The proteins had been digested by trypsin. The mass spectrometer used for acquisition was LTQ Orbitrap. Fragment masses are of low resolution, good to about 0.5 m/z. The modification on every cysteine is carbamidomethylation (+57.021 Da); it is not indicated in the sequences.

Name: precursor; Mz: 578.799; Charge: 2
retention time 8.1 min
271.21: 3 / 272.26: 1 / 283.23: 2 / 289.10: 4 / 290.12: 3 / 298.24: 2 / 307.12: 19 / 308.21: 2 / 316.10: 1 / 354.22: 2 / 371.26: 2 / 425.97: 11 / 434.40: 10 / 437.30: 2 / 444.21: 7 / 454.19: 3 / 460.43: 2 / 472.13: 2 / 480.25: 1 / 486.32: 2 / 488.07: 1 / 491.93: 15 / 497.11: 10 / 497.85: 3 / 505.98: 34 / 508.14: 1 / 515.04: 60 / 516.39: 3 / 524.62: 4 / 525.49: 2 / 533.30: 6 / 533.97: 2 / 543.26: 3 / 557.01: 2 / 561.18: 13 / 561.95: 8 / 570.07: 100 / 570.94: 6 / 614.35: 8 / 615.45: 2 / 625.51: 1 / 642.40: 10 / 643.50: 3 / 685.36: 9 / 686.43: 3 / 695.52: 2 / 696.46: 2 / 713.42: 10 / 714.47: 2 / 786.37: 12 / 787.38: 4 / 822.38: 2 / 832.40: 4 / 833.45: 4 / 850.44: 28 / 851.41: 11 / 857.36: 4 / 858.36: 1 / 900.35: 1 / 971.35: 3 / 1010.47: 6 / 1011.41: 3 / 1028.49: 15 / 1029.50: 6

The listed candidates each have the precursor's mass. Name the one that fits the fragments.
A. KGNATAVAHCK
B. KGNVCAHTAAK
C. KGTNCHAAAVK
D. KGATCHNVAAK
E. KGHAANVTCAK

Select A (KGNATAVAHCK). Tally of matched b and y ions: 20 for A, 10 for B, 8 for C, 9 for D and 7 for E.

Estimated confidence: 0.99
Fragment annotation: prec-H2O²⁺ at 570.07; y10²⁺ or y4 at 515.04; b10²⁺ or y10-H2O²⁺ at 505.98; b9 at 850.44; y2 at 307.12; y10 at 1028.49; y7 at 786.37; b9 13C at 851.41; b9²⁺ at 425.97; b8 at 713.42; b7 at 642.40; y6 at 685.36; y5 at 614.35; y3 at 444.21; y10 13C at 1029.50; y2-H2O at 289.10; b9-NH3 at 833.45; y7 13C at 787.38; y8 at 857.36; b9-H2O at 832.40; b5-H2O at 454.19; b6 at 543.26; y6 13C at 686.43; b7 13C at 643.50; b8 13C at 714.47; b4-NH3 at 354.22; b4 at 371.26; y5 13C at 615.45; y8 13C at 858.36